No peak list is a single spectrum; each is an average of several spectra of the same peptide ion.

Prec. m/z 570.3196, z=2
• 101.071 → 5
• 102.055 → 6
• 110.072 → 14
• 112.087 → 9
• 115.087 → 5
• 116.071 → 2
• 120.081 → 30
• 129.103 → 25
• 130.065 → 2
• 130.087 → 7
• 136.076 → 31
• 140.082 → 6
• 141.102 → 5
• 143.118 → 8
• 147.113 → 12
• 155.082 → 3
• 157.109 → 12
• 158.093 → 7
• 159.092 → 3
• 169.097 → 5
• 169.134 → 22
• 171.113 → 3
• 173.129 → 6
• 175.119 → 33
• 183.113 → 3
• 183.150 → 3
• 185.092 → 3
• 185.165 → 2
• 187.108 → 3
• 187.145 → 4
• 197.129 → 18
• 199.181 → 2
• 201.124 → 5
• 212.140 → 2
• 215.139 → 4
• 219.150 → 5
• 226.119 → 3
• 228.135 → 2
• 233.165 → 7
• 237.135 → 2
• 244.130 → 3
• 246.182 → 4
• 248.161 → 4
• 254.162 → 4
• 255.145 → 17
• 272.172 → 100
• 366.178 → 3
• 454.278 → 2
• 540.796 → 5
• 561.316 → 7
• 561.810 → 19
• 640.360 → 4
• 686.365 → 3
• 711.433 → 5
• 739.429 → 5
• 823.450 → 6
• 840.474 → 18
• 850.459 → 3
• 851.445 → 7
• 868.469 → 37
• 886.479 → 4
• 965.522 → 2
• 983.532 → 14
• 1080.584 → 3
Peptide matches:
  RPSLWVEPR 99%
Molecular formula: C52H82N16O13 | Share of listed intensity explained: 56% | Bonds covered: 7 of 8 | Protein match: Glucans biosynthesis protein D (mdoD, P40120) | Position in protein: 359-367 | Species: Escherichia coli
Peaks accounted for:
* 102.055 = immonium E
* 112.087 = immonium R-17
* 157.109 = y1-18
* 158.093 = y1-17
* 159.092 = immonium W
* 173.129 = internal SL-28
* 175.119 = y1
* 183.113 = internal SL-18
* 185.092 = internal PS
* 201.124 = internal SL
* 237.135 = b2-17
* 254.162 = b2
* 255.145 = y2-17
* 272.172 = y2
* 454.278 = b4
* 561.316 = precursor-18^2
* 561.810 = precursor-17^2
* 640.360 = b5
* 686.365 = y5
* 711.433 = a6
* 739.429 = b6
* 840.474 = a7
* 850.459 = b7-18
* 851.445 = b7-17
* 868.469 = b7
* 886.479 = y7
* 965.522 = b8
* 983.532 = y8

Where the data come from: The sample derives from Escherichia coli. Dissociation method: HCD.